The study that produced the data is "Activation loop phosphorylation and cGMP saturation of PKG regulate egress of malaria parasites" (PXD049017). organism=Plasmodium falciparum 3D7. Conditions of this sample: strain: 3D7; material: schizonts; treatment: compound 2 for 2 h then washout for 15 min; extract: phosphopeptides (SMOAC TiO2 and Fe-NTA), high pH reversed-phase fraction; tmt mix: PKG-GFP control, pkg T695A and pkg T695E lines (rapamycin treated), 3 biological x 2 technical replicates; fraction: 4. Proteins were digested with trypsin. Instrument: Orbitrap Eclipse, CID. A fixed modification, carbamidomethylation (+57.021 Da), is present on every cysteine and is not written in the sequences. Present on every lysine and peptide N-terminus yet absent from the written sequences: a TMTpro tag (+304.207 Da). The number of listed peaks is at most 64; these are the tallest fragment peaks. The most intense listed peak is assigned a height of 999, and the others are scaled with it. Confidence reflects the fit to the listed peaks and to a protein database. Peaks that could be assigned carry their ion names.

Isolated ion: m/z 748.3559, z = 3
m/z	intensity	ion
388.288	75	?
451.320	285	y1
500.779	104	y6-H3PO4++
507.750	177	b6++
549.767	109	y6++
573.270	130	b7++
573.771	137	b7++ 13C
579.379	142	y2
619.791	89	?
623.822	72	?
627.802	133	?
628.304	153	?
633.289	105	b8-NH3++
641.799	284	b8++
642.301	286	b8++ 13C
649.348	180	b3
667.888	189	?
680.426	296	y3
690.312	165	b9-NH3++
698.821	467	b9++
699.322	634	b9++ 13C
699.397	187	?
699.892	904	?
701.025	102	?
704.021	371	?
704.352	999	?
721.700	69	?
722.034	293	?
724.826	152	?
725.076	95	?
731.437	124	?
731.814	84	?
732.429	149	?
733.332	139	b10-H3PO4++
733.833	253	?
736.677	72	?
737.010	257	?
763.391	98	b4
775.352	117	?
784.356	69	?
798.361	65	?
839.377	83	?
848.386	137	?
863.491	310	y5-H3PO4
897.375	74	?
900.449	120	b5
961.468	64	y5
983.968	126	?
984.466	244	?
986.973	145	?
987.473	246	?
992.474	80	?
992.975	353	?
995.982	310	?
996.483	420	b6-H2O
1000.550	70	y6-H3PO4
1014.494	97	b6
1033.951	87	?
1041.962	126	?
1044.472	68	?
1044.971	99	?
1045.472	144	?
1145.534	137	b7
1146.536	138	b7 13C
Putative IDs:
#1 TNENHNMHNS(ph)TQK [almost certain, 98%]
Chemical formula: C76[13C]14H146N25[15N]4O33PS | Monoisotopic mass: 2242.0447 Da | Share of listed intensity explained: 41% | Protein: Exonuclease 1 (PF3D7_0725000, Q8IBK1) | Location: 1073-1085